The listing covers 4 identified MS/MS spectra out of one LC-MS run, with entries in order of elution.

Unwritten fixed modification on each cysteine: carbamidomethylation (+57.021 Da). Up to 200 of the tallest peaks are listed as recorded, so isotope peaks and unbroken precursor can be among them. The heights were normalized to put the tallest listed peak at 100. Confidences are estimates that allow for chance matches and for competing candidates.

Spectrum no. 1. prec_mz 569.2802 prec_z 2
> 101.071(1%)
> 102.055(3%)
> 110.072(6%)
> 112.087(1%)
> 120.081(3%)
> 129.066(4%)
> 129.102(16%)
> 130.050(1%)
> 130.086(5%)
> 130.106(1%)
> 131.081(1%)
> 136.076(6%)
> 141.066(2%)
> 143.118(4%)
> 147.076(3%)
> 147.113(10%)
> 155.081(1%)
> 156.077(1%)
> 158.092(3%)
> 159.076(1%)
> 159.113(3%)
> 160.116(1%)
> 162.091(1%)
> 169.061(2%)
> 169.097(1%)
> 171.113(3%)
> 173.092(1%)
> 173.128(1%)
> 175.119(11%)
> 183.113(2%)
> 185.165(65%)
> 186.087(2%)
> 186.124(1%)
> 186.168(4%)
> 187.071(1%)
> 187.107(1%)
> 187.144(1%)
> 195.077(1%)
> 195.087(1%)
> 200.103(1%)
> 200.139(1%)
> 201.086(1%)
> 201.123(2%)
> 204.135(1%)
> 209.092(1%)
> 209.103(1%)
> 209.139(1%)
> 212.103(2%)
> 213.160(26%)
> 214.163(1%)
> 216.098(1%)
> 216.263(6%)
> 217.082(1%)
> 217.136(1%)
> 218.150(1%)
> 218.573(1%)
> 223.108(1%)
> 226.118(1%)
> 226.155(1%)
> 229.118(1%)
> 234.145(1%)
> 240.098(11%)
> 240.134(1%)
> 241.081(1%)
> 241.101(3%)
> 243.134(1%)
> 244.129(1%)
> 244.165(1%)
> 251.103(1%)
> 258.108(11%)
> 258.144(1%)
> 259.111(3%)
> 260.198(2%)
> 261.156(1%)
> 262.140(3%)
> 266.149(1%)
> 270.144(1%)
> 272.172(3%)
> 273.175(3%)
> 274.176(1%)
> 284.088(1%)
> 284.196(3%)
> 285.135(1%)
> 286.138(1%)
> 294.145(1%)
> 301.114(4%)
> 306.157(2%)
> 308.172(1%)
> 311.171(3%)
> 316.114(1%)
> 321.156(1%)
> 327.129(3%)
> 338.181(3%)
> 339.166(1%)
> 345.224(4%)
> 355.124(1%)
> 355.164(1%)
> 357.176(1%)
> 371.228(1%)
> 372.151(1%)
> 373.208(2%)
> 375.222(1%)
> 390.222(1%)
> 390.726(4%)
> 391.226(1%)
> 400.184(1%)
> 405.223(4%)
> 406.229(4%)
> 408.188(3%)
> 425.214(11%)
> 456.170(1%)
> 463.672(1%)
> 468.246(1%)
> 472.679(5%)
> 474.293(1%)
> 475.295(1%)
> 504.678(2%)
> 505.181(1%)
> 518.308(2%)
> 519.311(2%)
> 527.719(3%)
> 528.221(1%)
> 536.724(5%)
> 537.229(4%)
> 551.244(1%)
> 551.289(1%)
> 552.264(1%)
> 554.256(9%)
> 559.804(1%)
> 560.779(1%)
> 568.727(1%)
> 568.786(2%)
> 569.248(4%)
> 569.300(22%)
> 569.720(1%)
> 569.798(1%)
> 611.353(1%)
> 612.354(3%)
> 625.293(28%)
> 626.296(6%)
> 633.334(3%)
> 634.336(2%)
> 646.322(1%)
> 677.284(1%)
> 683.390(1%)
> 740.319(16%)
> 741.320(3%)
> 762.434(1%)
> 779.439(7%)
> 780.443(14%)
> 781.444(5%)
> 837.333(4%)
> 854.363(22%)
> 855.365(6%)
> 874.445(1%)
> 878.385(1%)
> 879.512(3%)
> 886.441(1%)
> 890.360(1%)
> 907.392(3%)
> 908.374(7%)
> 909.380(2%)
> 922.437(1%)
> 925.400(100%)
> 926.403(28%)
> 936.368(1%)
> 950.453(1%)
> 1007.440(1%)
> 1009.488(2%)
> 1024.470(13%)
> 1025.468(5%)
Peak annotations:
| m/z | ion |
|---|---|
| 175.119 | y1 +R |
| 338.181 | y2 +Y |
| 425.214 | y3 +S |
| 554.256 | y4 +E |
| 625.293 | y5 +A |
| 740.319 | y6 +D |
| 854.363 | y7 +N |
| 925.400 | y8 +A |
| 1024.470 | y9 +V |
| 213.160 | b2 +LV |
| 284.196 | b3 +A |
| 158.092 | y1-NH3 |
| 321.156 | y2-NH3 |
| 408.188 | y3-NH3 |
| 837.333 | y7-NH3 |
| 907.392 | y8-H2O |
| 908.374 | y8-NH3 |
| 1007.440 | y9-NH3 |
| 185.165 | a2 |
| 143.118 | internal VA-CO |
| 159.076 | internal DA-CO |
| 171.113 | internal VA |
| 173.092 | internal AE-CO |
| 186.087 | internal AN |
| 187.071 | internal DA |
| 201.086 | internal AE |
| 217.082 | internal ES |
| 223.108 | internal SY-CO |
| 251.103 | internal SY |
| 301.114 | internal AND |
| 316.114 | internal DAE |
| 372.151 | internal ANDA |
| 400.184 | internal VAND |
| 102.055 | imm(E) |
| 112.087 | imm(R-NH3) |
| 136.076 | imm(Y) |
| 186.168 | a2 iso1 |
| 214.163 | b2 iso1 |
| 626.296 | y5 iso1 |
| 741.320 | y6 iso1 |
| 855.365 | y7 iso1 |
| 909.380 | y8-NH3 iso1 |
| 926.403 | y8 iso1 |
| 1025.468 | y9 iso1 |
First choice: LVANDAESYR
Posterior probability: 0.99
Precursor mass error: -0.3 ppm; Explained intensity: 59%; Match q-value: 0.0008; Observed mass: 1136.546 Da; Residues the ladder does not order: none

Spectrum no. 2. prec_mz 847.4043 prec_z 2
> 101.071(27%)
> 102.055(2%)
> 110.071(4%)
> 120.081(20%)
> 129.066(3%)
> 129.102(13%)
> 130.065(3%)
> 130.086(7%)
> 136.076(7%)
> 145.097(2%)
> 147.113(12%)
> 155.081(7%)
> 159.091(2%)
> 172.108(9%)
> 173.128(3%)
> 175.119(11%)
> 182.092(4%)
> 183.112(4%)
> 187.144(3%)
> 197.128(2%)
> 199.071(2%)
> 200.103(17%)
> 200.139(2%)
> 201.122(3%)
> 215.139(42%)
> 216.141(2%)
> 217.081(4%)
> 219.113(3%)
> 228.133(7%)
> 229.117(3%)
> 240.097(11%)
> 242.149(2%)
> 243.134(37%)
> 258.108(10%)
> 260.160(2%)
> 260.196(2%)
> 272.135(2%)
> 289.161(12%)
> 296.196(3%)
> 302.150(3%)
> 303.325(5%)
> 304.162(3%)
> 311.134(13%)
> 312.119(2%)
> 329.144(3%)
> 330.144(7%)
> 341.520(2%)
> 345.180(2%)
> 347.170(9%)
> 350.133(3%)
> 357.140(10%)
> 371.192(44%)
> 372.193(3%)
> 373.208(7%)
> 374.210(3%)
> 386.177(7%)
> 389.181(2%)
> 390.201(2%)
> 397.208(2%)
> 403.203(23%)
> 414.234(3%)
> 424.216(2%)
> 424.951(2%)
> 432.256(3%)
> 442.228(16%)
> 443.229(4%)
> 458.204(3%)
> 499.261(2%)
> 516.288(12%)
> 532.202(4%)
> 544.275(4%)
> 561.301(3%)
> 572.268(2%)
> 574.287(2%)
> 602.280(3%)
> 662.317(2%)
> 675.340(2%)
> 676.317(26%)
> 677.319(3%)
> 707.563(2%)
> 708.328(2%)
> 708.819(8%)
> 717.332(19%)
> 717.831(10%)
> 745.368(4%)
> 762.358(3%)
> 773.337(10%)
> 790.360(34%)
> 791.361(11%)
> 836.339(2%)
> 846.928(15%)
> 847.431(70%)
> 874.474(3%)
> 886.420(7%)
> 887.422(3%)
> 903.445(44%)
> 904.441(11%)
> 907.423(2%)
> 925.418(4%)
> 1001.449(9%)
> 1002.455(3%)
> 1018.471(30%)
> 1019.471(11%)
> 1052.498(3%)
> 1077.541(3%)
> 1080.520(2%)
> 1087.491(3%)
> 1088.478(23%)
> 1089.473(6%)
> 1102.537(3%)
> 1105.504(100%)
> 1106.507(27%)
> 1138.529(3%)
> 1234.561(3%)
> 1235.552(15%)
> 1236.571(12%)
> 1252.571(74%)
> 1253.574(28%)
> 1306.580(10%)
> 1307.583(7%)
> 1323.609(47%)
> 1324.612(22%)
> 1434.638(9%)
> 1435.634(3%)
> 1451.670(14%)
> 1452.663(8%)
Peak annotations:
| m/z | ion |
|---|---|
| 289.161 | y2 +RN |
| 403.203 | y3 +N |
| 516.288 | y4 +L |
| 790.360 | y6 +NC |
| 903.445 | y7 +L |
| 1105.504 | y9 +SD |
| 1252.571 | y10 +F |
| 1323.609 | y11 +A |
| 1451.670 | y12 +Q |
| 243.134 | b2 +LE |
| 371.192 | b3 +Q |
| 442.228 | b4 +A |
| 272.135 | y2-NH3 |
| 386.177 | y3-NH3 |
| 499.261 | y4-NH3 |
| 1087.491 | y9-H2O |
| 1088.478 | y9-NH3 |
| 1234.561 | y10-H2O |
| 1235.552 | y10-NH3 |
| 1306.580 | y11-NH3 |
| 1434.638 | y12-NH3 |
| 717.332 | y12-H2O++ |
| 424.216 | b4-H2O |
| 572.268 | b5-NH3 |
| 1001.449 | b9-NH3 |
| 215.139 | a2 |
| 414.234 | a4 |
| 172.108 | internal QA-CO |
| 200.103 | internal QA |
| 200.139 | internal LN-CO |
| 201.122 | internal DL-CO |
| 219.113 | internal AF |
| 228.133 | internal LN |
| 229.117 | internal DL |
| 240.097 | internal EQ-H2O |
| 258.108 | internal EQ |
| 311.134 | internal EQA-H2O |
| 329.144 | internal EQA |
| 347.170 | internal QAF |
| 350.133 | internal FSD |
| 101.071 | imm(Q) |
| 102.055 | imm(E) |
| 120.081 | imm(F) |
| 216.141 | a2 iso1 |
| 372.193 | b3 iso1 |
| 443.229 | b4 iso1 |
| 717.831 | y12-H2O++ iso1 |
| 791.361 | y6 iso1 |
| 904.441 | y7 iso1 |
| 1002.455 | b9-NH3 iso1 |
| 1089.473 | y9-NH3 iso1 |
| 1106.507 | y9 iso1 |
| 1253.574 | y10 iso1 |
| 1307.583 | y11-NH3 iso1 |
| 1324.612 | y11 iso1 |
| 1435.634 | y12-NH3 iso1 |
| 1452.663 | y12 iso1 |
First choice: LEQAFSDLNCLNRN
Posterior probability: 0.99
Precursor mass error: +3.0 ppm; Explained intensity: 69%; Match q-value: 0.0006; Observed mass: 1692.794 Da; Residues the ladder does not order: L1-E2, S6-D7, N9-C10, R13-N14

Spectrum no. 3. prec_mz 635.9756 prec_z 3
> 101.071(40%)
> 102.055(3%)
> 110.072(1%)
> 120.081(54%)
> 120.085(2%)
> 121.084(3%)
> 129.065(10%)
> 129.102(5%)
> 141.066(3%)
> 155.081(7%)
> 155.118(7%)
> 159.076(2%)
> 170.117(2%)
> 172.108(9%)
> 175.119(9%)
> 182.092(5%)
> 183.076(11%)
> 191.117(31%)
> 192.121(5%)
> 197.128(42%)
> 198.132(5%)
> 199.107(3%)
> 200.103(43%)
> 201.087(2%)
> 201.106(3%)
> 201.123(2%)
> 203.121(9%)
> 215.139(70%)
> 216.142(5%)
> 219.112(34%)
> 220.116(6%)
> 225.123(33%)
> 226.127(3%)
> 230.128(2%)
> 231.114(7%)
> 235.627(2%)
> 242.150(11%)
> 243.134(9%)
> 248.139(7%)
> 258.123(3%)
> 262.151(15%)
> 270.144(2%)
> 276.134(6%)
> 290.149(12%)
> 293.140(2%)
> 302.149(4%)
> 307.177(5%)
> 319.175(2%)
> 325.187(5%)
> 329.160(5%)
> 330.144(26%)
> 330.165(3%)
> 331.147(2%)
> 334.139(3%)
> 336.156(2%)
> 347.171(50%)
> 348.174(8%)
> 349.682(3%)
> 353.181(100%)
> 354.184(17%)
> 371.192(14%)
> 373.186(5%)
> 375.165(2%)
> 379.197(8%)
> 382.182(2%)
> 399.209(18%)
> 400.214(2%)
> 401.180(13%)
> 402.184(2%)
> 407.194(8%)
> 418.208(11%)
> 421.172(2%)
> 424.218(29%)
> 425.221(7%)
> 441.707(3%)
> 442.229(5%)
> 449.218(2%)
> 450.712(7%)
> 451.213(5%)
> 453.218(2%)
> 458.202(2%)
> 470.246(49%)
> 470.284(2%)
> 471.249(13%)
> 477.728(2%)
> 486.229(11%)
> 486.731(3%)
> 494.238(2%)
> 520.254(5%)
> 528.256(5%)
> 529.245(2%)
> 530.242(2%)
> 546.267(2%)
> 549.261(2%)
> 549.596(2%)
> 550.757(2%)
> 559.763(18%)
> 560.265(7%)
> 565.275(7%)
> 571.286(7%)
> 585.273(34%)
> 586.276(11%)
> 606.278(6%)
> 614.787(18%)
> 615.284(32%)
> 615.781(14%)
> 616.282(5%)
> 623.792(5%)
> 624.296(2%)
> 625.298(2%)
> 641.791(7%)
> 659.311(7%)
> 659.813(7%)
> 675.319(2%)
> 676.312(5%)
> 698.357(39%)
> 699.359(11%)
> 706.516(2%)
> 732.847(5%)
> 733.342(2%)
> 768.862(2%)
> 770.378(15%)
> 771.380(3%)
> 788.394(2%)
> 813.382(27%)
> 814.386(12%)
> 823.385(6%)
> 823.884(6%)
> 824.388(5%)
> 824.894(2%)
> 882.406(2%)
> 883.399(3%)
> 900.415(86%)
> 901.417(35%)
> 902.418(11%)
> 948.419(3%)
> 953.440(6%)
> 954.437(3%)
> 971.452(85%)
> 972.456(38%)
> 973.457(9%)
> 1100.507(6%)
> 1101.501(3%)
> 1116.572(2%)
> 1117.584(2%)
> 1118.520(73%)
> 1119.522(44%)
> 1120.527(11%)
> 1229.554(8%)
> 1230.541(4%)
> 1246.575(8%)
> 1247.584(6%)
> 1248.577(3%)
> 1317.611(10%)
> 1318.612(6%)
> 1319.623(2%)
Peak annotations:
| m/z | ion |
|---|---|
| 175.119 | y1 +R |
| 262.151 | y2 +S |
| 399.209 | y3 +H |
| 470.246 | y4 +A |
| 235.627 | y4++ |
| 585.273 | y5 +D |
| 293.140 | y5++ |
| 698.357 | y6 +L |
| 349.682 | y6++ |
| 813.382 | y7 +D |
| 407.194 | y7++ |
| 900.415 | y8 +S |
| 450.712 | y8++ |
| 971.452 | y9 +A |
| 486.229 | y9++ |
| 1118.520 | y10 +F |
| 559.763 | y10++ |
| 1246.575 | y11 +Q |
| 623.792 | y11++ |
| 1317.611 | y12 +A |
| 659.311 | y12++ |
| 732.847 | y13++ +F |
| 243.134 | b2 +EL |
| 371.192 | b3 +Q |
| 442.229 | b4 +A |
| 788.394 | b7 +FAQ |
| 382.182 | y3-NH3 |
| 453.218 | y4-NH3 |
| 882.406 | y8-H2O |
| 441.707 | y8-H2O++ |
| 953.440 | y9-H2O |
| 1100.507 | y10-H2O |
| 550.757 | y10-H2O++ |
| 1229.554 | y11-NH3 |
| 614.787 | y11-H2O++ |
| 615.284 | y11-NH3++ |
| 823.385 | y15-H2O++ |
| 225.123 | b2-H2O |
| 353.181 | b3-H2O |
| 424.218 | b4-H2O |
| 571.286 | b5-H2O |
| 770.378 | b7-H2O |
| 102.055 | a1 |
| 215.139 | a2 |
| 141.066 | internal AS-H2O |
| 159.076 | internal AS |
| 172.108 | internal QA-CO |
| 191.117 | internal AF-CO |
| 200.103 | internal QA |
| 219.112 | internal AF |
| 242.150 | internal LQ |
| 248.139 | internal QF-CO |
| 276.134 | internal QF |
| 290.149 | internal AFA |
| 347.171 | internal QAF |
| 418.208 | internal QAFA |
| 421.172 | internal FASD |
| 494.238 | internal FAQF |
| 101.071 | imm(Q) |
| 110.072 | imm(H) |
| 120.081 | imm(F) |
| 121.084 | imm(F) iso1 |
| 192.121 | internal AF-CO iso1 |
| 201.106 | internal QA iso1 |
| 216.142 | a2 iso1 |
| 220.116 | internal AF iso1 |
| 226.127 | b2-H2O iso1 |
| 348.174 | internal QAF iso1 |
| 354.184 | b3-H2O iso1 |
| 400.214 | y3 iso1 |
| 425.221 | b4-H2O iso1 |
| 451.213 | y8++ iso1 |
| 471.249 | y4 iso1 |
| 486.731 | y9++ iso1 |
| 560.265 | y10++ iso1 |
| 586.276 | y5 iso1 |
| 615.781 | y11-NH3++ iso1 |
| 616.282 | y11-NH3++ iso2 |
| 624.296 | y11++ iso1 |
| 659.813 | y12++ iso1 |
| 699.359 | y6 iso1 |
| 771.380 | b7-H2O iso1 |
| 814.386 | y7 iso1 |
| 823.884 | y15-H2O++ iso1 |
| 824.388 | y15-H2O++ iso2 |
| 824.894 | y15-H2O++ iso3 |
| 901.417 | y8 iso1 |
| 902.418 | y8 iso2 |
| 954.437 | y9-H2O iso1 |
| 972.456 | y9 iso1 |
| 973.457 | y9 iso2 |
| 1119.522 | y10 iso1 |
| 1120.527 | y10 iso2 |
| 1247.584 | y11 iso1 |
| 1248.577 | y11 iso2 |
| 1318.612 | y12 iso1 |
| 1319.623 | y12 iso2 |
First choice: ELQAFAQFASDLDAHSR
Posterior probability: 0.99
Precursor mass error: +1.7 ppm; Explained intensity: 84%; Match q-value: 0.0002; Observed mass: 1904.905 Da; Residues the ladder does not order: E1-L2

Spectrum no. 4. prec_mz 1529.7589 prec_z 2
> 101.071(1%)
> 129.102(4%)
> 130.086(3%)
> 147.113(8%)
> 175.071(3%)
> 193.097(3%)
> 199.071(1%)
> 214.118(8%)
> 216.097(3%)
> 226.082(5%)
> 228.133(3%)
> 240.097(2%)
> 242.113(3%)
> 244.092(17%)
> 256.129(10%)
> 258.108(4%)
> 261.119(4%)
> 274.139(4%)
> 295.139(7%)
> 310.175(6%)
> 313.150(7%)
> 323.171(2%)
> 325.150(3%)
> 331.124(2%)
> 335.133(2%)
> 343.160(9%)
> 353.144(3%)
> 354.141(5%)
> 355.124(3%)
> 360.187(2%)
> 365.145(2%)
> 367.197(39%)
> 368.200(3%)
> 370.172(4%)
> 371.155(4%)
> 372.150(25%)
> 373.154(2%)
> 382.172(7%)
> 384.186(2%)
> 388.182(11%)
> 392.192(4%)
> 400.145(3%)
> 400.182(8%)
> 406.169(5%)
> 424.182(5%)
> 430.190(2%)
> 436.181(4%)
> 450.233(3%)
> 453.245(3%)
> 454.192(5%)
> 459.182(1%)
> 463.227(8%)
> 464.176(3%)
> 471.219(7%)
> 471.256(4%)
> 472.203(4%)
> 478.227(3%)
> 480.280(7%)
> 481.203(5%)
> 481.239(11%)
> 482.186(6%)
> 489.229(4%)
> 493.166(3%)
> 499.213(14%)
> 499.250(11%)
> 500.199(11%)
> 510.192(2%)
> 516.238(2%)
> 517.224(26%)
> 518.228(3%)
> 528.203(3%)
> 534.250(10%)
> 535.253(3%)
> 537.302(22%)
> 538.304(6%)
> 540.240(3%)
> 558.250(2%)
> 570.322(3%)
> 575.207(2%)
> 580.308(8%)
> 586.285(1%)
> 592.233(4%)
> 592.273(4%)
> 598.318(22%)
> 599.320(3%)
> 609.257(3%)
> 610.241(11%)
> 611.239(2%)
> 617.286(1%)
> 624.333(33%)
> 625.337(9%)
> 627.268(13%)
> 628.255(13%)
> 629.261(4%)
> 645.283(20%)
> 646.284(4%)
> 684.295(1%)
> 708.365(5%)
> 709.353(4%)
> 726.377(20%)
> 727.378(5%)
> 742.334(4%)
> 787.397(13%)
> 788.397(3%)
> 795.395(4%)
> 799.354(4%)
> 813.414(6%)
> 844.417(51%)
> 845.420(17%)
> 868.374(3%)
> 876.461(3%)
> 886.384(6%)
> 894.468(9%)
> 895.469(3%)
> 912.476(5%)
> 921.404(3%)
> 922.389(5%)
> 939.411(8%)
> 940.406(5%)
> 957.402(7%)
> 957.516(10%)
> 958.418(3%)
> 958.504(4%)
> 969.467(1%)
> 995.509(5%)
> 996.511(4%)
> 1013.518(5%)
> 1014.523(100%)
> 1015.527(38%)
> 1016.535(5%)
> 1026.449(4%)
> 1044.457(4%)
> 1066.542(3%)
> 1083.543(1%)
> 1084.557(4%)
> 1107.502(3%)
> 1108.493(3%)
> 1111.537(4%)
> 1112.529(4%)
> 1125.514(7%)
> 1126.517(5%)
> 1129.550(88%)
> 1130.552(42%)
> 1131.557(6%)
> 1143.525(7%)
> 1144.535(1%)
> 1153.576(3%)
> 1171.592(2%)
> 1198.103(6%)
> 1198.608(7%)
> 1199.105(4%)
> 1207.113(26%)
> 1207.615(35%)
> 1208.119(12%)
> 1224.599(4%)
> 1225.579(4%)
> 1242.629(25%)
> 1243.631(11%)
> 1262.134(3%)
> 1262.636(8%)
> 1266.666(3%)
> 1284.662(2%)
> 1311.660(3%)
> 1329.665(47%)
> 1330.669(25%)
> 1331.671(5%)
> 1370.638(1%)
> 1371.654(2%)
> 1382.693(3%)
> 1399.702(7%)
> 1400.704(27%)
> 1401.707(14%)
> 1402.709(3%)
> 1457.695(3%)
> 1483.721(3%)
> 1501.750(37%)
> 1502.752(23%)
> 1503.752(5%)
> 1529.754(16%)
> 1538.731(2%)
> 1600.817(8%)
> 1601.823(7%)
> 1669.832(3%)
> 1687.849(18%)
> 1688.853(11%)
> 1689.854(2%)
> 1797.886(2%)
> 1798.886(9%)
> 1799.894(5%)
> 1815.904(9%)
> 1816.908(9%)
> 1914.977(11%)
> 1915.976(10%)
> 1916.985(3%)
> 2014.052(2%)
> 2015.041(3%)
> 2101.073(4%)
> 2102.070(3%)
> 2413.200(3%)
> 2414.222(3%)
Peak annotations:
| m/z | ion |
|---|---|
| 147.113 | y1 +K |
| 310.175 | y2 +Y |
| 367.197 | y3 +G |
| 480.280 | y4 +I |
| 537.302 | y5 +G |
| 624.333 | y6 +S |
| 787.397 | y7 +Y |
| 844.417 | y8 +G |
| 1014.523 | y10 +GI |
| 175.071 | b2 +SS |
| 274.139 | b3 +V |
| 388.182 | b4 +N |
| 517.224 | b5 +E |
| 645.283 | b6 +Q |
| 742.334 | b7 +P |
| 799.354 | b8 +G |
| 886.384 | b9 +S |
| 1044.457 | b11 +AS |
| 1143.525 | b12 +V |
| 1457.695 | b15 +VQS |
| 129.102 | y1-H2O |
| 130.086 | y1-NH3 |
| 1111.537 | y11-NH3 |
| 1311.660 | y13-NH3 |
| 1798.886 | y18-H2O |
| 1262.636 | y26-H2O++ |
| 256.129 | b3-H2O |
| 370.172 | b4-H2O |
| 371.155 | b4-NH3 |
| 499.213 | b5-H2O |
| 500.199 | b5-NH3 |
| 627.268 | b6-H2O |
| 628.255 | b6-NH3 |
| 868.374 | b9-H2O |
| 939.411 | b10-H2O |
| 1026.449 | b11-H2O |
| 1125.514 | b12-H2O |
| 1538.731 | b16-H2O |
| 360.187 | a4 |
| 489.229 | a5 |
| 617.286 | a6 |
| 1529.754 | prec++ |
| 214.118 | internal VN |
| 216.097 | internal QS |
| 226.082 | internal NE-H2O |
| 228.133 | internal VQ |
| 240.097 | internal EQ-H2O |
| 242.113 | internal PGS |
| 244.092 | internal NE |
| 258.108 | internal EQ |
| 313.150 | internal PGSA |
| 325.150 | internal VNE-H2O |
| 343.160 | internal VNE |
| 354.141 | internal NEQ-H2O |
| 365.145 | internal GYSG |
| 372.150 | internal NEQ |
| 400.182 | internal PGSAS |
| 430.190 | internal SVNE |
| 471.219 | internal VNEQ |
| 499.250 | internal PGSASV |
| 101.071 | imm(Q) |
| 368.200 | y3 iso1 |
| 373.154 | internal NEQ iso1 |
| 518.228 | b5 iso1 |
| 538.304 | y5 iso1 |
| 625.337 | y6 iso1 |
| 629.261 | b6-NH3 iso1 |
| 646.284 | b6 iso1 |
| 788.397 | y7 iso1 |
| 845.420 | y8 iso1 |
| 940.406 | b10-H2O iso1 |
| 1015.527 | y10 iso1 |
| 1016.535 | y10 iso2 |
| 1126.517 | b12-H2O iso1 |
| 1144.535 | b12 iso1 |
| 1799.894 | y18-H2O iso1 |
First choice: SSVNEQPGSASVVQSVSSSLNGIGYSGIGYK
Posterior probability: 0.99
Precursor mass error: +4.6 ppm; Explained intensity: 45%; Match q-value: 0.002; Observed mass: 3057.503 Da; Residues the ladder does not order: A10-S11, V13-S15, V16-N21, G22-I23

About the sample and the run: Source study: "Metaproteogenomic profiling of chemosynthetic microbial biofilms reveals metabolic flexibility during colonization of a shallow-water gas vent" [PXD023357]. Experimental condition: organism: microbial mat metagenome (Epsilon- and Gammaproteobacteria); material: filamentous microbial biofilm; setting: shallow-water marine gas vent, about 3 m depth; extract: total protein, Laemmli buffer and urea, in-gel trypsin digest; method: label-free nanoLC-MS/MS, C18, Q Exactive HF, data-dependent acquisition. Cleavage enzyme: trypsin.